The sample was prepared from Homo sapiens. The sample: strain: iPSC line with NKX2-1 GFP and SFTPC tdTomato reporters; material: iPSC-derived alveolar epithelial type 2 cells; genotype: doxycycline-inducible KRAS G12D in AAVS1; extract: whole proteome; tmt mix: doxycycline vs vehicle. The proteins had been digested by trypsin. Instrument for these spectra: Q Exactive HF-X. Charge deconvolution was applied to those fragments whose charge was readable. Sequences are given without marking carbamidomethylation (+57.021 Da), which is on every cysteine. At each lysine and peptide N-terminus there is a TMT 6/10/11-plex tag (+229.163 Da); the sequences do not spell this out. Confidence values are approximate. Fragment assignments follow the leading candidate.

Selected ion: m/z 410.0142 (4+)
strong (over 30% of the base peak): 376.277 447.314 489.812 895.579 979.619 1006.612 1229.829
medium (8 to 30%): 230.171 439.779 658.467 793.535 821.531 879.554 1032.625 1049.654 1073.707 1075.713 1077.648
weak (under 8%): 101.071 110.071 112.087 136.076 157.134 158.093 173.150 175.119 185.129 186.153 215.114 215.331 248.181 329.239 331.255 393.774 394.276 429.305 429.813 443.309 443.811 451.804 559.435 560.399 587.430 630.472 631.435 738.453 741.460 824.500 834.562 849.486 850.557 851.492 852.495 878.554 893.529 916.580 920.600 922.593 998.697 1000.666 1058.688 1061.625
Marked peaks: immonium Q 101.07 | immonium Y 136.08 | internal-AL-28 157.13 | internal-AL 185.13 | whole tag 230.17 | y1 376.28 | y2-18 429.31 | b4(2+) 439.78 | y2 447.31 | a1 559.44 | y3 560.40 | b1 587.43 | a2 630.47 | y4 631.44 | b2 658.47 | a3 793.54 | b3 821.53 | a4 850.56 | b4 878.55 | b5 1006.61 | a6 1049.65 | b6 1077.65
Possible identities:
  KAYGQALAK (confidence 99%)
PTMs: only the fixed ones
Elemental formula: C67[13C]12H132N15[15N]3O18
Calculated mass: 1636.0281 Da
Precursor mass error: -0.2 ppm
Bond coverage: 8 of 8
Protein: Transketolase (TKT, P29401)
Measured neutral mass: 1636.028 Da
Order not fixed by the main ion series: none